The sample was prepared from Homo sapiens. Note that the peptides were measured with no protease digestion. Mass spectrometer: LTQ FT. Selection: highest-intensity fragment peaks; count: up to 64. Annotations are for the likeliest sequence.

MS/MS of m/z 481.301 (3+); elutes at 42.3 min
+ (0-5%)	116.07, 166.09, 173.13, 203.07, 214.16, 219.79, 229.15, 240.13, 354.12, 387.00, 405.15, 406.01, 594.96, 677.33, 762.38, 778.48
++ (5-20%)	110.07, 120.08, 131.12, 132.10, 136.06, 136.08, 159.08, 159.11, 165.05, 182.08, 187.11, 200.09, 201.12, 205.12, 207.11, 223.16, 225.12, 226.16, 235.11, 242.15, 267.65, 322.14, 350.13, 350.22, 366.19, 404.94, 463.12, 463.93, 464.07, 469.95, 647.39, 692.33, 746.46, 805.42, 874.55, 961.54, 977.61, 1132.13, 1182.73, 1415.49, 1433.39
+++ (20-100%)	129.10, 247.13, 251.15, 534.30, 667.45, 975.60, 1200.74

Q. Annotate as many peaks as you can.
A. 136.08 imm(Y), 214.16 a2, 225.12 b2-NH3, 226.16 int(PK), 242.15 b2, 267.65 y4^2, 534.30 y4, 647.39 y5, 667.45 int(PKTKVI), 746.46 y6, 778.48 b7-NH3, 874.55 y7, 975.60 y8, 1182.73 y10-H2O, 1200.74 y10

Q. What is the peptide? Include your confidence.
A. IQPKTKVIPYVR
Reliability: confident

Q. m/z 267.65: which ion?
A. m/z 267.65 is due to y4^2, that is, the last 4 residues (PYVR), charge 2+.

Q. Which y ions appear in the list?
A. y4, y5, y6, y7, y8 and y10.

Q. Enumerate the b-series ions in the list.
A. b2.

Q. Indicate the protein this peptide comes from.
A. Alpha-S2-casein (CSN1S2, P02663, Bos taurus), residues 209 to 220.